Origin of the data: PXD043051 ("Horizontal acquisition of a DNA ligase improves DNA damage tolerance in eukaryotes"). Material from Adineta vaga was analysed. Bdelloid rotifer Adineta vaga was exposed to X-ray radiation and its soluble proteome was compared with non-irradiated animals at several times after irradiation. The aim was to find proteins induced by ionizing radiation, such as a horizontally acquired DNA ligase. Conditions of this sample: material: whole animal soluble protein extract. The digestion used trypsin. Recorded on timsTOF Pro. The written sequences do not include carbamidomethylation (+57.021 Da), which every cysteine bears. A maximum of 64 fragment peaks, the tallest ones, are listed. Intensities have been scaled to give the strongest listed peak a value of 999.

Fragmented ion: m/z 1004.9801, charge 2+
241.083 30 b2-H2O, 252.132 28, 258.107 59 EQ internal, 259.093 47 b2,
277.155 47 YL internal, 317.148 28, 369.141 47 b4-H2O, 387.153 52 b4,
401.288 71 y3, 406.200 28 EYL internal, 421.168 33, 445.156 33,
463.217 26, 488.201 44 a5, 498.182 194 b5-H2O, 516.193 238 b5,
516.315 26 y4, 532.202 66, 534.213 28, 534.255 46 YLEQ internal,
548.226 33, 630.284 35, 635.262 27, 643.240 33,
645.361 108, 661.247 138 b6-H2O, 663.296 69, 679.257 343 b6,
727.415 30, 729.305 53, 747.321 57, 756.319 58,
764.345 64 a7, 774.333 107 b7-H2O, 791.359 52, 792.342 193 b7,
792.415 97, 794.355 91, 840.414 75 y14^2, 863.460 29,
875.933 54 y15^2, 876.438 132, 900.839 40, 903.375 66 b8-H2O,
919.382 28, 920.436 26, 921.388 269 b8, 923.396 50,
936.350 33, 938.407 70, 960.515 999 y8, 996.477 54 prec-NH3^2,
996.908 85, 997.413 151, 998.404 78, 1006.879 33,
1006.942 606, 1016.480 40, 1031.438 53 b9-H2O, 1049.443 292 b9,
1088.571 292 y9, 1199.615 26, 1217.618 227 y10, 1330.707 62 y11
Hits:
* EEAGEYLEQN(+0.98)TLDDIIR | high
Modified residues: deamidation on N10
Chemical formula: C85H133N21O35
Mass error: +9.1 ppm
Share of listed intensity explained: 64%
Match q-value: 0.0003
Neutral mass: 2007.946 Da
Order not shown by the fragments: N10-D13, I15-R17